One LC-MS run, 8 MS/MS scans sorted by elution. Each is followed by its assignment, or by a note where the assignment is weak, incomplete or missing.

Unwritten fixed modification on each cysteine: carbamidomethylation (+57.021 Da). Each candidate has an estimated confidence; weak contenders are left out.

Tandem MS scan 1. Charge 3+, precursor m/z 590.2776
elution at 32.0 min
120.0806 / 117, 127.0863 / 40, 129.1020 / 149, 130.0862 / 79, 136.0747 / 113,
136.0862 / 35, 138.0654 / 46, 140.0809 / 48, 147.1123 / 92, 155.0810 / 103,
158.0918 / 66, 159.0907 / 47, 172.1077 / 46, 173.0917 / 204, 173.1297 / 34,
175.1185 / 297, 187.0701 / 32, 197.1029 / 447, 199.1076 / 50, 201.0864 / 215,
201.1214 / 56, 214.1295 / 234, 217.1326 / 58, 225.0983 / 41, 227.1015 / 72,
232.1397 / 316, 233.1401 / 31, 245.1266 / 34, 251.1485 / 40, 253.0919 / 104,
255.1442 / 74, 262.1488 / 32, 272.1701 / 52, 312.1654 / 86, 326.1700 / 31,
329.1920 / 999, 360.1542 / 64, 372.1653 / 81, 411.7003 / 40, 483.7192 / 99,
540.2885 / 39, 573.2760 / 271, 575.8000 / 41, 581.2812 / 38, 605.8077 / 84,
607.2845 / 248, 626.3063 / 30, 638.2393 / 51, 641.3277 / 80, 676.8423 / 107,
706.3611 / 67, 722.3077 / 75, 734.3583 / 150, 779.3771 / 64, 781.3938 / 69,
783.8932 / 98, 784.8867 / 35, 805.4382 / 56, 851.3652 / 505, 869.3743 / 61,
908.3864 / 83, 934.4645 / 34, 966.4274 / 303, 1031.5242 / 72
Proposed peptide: DHSCVHPEVVGNFNR at M+2 (prob. 0.80) / DPSWAGSQAHRDSPQK at M+2 (prob. 0.05)
Precursor neutral mass: 1767.811 Da (M+2 peak)
Peak identities, taking the likeliest candidate:
175.1185 → y1
706.3611 → y6
805.4382 → y7
934.4645 → y8
1031.5242 → y9
253.0919 → b2
158.0918 → y1-NH3
225.0983 → a2
120.0806 → Imm-F

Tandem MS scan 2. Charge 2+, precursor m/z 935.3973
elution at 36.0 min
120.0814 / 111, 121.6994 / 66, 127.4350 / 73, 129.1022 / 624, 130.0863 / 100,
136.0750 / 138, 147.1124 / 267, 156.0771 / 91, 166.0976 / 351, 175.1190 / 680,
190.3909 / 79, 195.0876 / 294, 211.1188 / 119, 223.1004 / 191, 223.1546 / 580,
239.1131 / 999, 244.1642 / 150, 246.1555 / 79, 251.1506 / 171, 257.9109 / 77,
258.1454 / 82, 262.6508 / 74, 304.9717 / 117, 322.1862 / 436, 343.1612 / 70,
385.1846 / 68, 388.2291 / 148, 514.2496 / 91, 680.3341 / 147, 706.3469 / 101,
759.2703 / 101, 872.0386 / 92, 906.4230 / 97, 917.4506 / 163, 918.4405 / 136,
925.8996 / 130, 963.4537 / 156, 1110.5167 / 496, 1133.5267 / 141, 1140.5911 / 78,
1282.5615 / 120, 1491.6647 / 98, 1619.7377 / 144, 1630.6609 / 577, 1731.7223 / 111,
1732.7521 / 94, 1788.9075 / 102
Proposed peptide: HTSCTGDFGPEYENVR at M+1 (prob. 0.99)
Theoretical neutral mass: 1867.7795 Da; Intensity explained: 43%; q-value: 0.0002; Species: Mus musculus; Precursor neutral mass: 1868.780 Da (M+1 peak); Residues whose order the peaks leave open: S3-T5, G6-D7, P10-E11, Y12-E13, N14-V15
Peak identities:
175.1190 → y1
388.2291 → y3
680.3341 → y5
906.4230 → y7
963.4537 → y8
1110.5167 → y9
1282.5615 → y11
1630.6609 → y14
1731.7223 → y15
239.1131 → b2
759.2703 → b7
211.1188 → a2
343.1612 → internal ENV
120.0814 → Imm-F
136.0750 → Imm-Y

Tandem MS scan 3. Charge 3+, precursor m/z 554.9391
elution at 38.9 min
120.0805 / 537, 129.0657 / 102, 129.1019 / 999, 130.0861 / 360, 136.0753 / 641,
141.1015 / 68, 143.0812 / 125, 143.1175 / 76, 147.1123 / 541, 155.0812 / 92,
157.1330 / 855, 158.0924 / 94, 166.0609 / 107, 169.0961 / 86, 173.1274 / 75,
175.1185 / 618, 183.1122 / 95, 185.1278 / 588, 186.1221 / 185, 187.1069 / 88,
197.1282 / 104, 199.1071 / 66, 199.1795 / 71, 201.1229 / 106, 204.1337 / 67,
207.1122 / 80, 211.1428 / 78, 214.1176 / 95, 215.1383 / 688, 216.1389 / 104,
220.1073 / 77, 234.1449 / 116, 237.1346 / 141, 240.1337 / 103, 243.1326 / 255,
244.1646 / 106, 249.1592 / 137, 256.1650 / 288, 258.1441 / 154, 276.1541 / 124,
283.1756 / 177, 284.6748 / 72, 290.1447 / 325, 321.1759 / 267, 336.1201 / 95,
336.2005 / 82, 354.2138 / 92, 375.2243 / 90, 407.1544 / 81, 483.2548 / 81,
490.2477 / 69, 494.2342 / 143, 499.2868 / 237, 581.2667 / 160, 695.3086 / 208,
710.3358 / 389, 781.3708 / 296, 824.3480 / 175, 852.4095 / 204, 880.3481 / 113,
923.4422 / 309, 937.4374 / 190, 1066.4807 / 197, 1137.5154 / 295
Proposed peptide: LEPGKAELENSGFDR at M+1 (prob. 0.99)
Theoretical neutral mass: 1660.8057 Da; Intensity explained: 32%; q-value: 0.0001; Species: Mus musculus; Precursor neutral mass: 1661.795 Da (M+1 peak); Residues whose order the peaks leave open: L1-E2, P3-K5, G12-F13
Peak identities:
175.1185 → y1
290.1447 → y2
494.2342 → y4
581.2667 → y5
695.3086 → y6
824.3480 → y7
937.4374 → y8
1066.4807 → y9
1137.5154 → y10
243.1326 → b2
158.0924 → y1-NH3
215.1383 → a2
283.1756 → internal PGK
354.2138 → internal PGKA
407.1544 → internal SGFD
483.2548 → internal PGKAE
120.0805 → Imm-F

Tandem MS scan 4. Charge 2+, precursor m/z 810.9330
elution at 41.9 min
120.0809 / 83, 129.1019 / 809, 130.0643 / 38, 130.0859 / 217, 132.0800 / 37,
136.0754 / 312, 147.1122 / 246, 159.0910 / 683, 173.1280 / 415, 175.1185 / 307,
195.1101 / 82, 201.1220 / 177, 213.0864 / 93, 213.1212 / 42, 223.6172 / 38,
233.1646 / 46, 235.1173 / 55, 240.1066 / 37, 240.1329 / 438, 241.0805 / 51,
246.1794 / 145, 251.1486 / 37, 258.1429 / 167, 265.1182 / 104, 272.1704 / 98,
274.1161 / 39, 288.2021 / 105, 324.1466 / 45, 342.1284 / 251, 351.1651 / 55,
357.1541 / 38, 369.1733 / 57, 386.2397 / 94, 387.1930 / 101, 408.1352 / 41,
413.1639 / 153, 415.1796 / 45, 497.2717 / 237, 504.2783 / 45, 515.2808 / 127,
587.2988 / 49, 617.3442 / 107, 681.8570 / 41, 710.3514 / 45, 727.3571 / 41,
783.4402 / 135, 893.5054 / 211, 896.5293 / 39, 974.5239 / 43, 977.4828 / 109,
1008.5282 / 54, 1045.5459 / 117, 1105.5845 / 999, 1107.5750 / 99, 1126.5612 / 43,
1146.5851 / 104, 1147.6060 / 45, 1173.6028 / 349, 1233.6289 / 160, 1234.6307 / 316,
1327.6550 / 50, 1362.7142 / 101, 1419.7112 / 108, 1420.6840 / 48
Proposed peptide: KEKEPDYILLSER at M+1 (prob. 0.99)
Theoretical neutral mass: 1618.8566 Da; Intensity explained: 39%; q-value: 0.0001; Species: Mus musculus; Precursor neutral mass: 1619.851 Da (M+1 peak); Residues whose order the peaks leave open: K1-E2, Y7-L9, L10-E12
Peak identities:
175.1185 → y1
504.2783 → y4
893.5054 → y7
1008.5282 → y8
1105.5845 → y9
1234.6307 → y10
1362.7142 → y11
681.8570 → y11²⁺
258.1429 → b2
386.2397 → b3
515.2808 → b4
727.3571 → b6
240.1329 → b2-H2O
497.2717 → b4-H2O
342.1284 → internal EPD
136.0754 → Imm-Y

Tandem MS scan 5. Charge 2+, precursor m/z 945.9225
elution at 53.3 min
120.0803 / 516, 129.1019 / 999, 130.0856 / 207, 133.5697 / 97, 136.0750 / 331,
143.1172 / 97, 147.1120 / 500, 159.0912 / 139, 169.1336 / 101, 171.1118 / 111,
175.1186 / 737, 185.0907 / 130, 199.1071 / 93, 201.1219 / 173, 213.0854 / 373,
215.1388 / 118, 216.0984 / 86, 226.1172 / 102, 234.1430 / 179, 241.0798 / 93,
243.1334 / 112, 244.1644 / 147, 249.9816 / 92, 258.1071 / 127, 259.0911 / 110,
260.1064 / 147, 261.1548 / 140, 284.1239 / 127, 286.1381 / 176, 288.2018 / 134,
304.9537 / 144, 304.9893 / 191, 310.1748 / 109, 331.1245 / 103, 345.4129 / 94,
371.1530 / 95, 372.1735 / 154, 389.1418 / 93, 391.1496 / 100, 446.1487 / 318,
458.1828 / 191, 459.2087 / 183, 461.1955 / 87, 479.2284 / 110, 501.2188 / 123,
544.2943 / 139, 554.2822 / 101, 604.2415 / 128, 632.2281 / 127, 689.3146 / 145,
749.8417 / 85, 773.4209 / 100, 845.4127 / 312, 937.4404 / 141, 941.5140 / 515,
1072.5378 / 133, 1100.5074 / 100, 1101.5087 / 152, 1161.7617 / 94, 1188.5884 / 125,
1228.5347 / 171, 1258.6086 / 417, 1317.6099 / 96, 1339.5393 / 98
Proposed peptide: TNDDWWQVRPDENSK at M+1 (prob. 0.99)
Theoretical neutral mass: 1888.8340 Da; Intensity explained: 31%; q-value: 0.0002; Species: Mus musculus; Precursor neutral mass: 1889.830 Da (M+1 peak); Residues whose order the peaks leave open: T1-N2, Q7-V8, P10-N13
Peak identities:
147.1120 → y1
234.1430 → y2
689.3146 → y6
845.4127 → y7
1072.5378 → y9
1258.6086 → y10
216.0984 → b2
331.1245 → b3
446.1487 → b4
632.2281 → b5
129.1019 → y1-H2O
130.0856 → y1-NH3
159.0912 → Imm-W

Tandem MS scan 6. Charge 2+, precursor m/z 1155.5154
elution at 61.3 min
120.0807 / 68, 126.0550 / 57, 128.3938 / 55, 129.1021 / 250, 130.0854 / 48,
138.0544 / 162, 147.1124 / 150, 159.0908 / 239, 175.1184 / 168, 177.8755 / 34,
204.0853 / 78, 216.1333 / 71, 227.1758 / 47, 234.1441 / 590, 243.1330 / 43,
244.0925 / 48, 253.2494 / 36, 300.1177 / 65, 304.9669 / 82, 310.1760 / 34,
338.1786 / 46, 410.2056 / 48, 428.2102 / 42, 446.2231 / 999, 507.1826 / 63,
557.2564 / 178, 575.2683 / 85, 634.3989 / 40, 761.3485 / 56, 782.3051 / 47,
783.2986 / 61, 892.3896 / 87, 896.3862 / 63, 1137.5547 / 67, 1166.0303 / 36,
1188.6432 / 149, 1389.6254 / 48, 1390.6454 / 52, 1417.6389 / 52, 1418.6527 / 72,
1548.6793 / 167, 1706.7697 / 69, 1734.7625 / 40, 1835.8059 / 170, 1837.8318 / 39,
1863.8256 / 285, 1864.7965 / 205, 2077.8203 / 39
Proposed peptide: LEREEIMECQVMWEPDSK at M+1 (prob. 0.90)
Theoretical neutral mass: 2308.0174 Da; Intensity explained: 59%; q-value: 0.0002; Species: Mus musculus; Precursor neutral mass: 2309.016 Da (M+1 peak); Residues whose order the peaks leave open: L1-E2, R3-V11, P15-D16
Peak identities:
147.1124 → y1
234.1441 → y2
446.2231 → y4
575.2683 → y5
761.3485 → y6
892.3896 → y7
243.1330 → b2
1417.6389 → b11
1548.6793 → b12
1734.7625 → b13
129.1021 → y1-H2O
130.0854 → y1-NH3
216.1333 → y2-H2O
428.2102 → y4-H2O
557.2564 → y5-H2O
1706.7697 → a13
300.1177 → internal PDS
159.0908 → Imm-W
1418.6527 → b11+i

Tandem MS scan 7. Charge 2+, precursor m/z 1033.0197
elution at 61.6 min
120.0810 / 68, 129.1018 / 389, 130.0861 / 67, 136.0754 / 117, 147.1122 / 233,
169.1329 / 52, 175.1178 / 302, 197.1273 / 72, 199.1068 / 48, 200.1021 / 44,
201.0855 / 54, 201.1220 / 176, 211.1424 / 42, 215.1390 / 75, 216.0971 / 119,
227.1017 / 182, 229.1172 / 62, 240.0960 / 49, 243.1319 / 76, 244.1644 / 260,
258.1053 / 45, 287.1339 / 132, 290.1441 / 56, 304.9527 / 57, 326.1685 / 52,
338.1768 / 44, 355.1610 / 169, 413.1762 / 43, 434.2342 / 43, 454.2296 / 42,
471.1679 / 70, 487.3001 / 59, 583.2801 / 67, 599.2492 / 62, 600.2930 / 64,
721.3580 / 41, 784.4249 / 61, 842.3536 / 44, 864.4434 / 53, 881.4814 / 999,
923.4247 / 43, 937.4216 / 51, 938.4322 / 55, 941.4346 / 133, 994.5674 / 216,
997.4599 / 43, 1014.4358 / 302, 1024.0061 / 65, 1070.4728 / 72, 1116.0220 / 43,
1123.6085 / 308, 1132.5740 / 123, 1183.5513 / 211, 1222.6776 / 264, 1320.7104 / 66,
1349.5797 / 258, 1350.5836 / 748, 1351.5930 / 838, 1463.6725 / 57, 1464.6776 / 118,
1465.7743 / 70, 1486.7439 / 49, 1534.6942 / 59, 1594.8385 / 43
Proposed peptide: WGPEEDKVELPPAELAQR at M+1 (prob. 0.99)
Theoretical neutral mass: 2063.0324 Da; Intensity explained: 35%; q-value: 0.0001; Species: Mus musculus; Precursor neutral mass: 2064.025 Da (M+1 peak); Residues whose order the peaks leave open: W1-E4, D6-K7, P12-E14, L15-Q17
Peak identities:
175.1178 → y1
487.3001 → y4
784.4249 → y7
881.4814 → y8
994.5674 → y9
1123.6085 → y10
1222.6776 → y11
1465.7743 → y13
1594.8385 → y14
599.2492 → b5
842.3536 → b7
941.4346 → b8
1070.4728 → b9
1183.5513 → b10
864.4434 → y8-NH3
923.4247 → b8-H2O
583.2801 → b10-H2O²⁺
1024.0061 → prec-NH3²⁺
471.1679 → internal PEED

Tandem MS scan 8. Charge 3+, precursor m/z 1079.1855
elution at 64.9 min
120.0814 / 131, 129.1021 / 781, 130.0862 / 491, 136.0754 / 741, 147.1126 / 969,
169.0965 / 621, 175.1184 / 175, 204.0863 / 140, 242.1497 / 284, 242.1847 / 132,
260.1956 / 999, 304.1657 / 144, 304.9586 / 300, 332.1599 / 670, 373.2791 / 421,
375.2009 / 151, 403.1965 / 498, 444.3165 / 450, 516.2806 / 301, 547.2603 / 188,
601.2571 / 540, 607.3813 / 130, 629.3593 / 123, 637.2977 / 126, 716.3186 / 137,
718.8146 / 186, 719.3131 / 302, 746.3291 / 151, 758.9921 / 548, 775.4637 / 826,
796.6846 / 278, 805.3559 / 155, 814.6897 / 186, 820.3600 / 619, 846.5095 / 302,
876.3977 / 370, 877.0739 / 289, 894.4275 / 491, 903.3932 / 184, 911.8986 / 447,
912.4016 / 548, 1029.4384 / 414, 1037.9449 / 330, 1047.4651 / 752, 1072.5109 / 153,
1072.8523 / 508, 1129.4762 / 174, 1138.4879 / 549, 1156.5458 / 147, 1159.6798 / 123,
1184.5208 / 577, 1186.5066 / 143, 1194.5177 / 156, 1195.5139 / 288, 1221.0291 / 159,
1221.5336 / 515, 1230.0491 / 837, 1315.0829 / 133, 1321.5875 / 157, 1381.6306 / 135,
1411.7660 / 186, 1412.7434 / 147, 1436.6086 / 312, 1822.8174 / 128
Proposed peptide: QFRDEELEHHDTGLDHDAELAPAYALLK at M+2 (prob. 0.99)
Theoretical neutral mass: 3232.5425 Da; Intensity explained: 71%; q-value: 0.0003; Species: Mus musculus; Precursor neutral mass: 3234.535 Da (M+2 peak); Residues whose order the peaks leave open: Q1-D4, L7-E8, T12-D15, H16-D17, A18-L20, P22-A23
Peak identities:
147.1126 → y1
260.1956 → y2
373.2791 → y3
444.3165 → y4
607.3813 → y5
775.4637 → y7
846.5095 → y8
1159.6798 → y11
1411.7660 → y13
547.2603 → b4
805.3559 → b6
1047.4651 → b8
1184.5208 → b9
1321.5875 → b10
1436.6086 → b11
718.8146 → b11²⁺
1822.8174 → b15
911.8986 → b15²⁺
1037.9449 → b17²⁺
1194.5177 → b20²⁺
1230.0491 → b21²⁺
129.1021 → y1-H2O
130.0862 → y1-NH3
242.1847 → y2-H2O
903.3932 → b15-NH3²⁺
1029.4384 → b17-NH3²⁺
1129.4762 → b19-NH3²⁺
1221.0291 → b21-H2O²⁺
1221.5336 → b21-NH3²⁺
1072.5109 → prec-H2O³⁺
1072.8523 → prec-NH3³⁺
169.0965 → internal AP
332.1599 → internal PAY
403.1965 → internal APAY
516.2806 → internal PAYAL
629.3593 → internal PAYALL
120.0814 → Imm-F
136.0754 → Imm-Y
719.3131 → b11²⁺+i
912.4016 → b15²⁺+i

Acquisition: The sample originates from Mus musculus. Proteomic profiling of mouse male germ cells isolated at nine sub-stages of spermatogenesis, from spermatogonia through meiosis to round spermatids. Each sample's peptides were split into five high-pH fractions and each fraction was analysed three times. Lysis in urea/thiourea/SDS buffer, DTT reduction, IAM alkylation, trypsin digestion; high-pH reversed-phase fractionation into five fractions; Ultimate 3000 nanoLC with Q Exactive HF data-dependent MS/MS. The sample: material: male germ cells; fraction: fraction 1. Proteolysis: trypsin. The peptide ions were fragmented by HCD; the mass spectrometer was Q Exactive HF.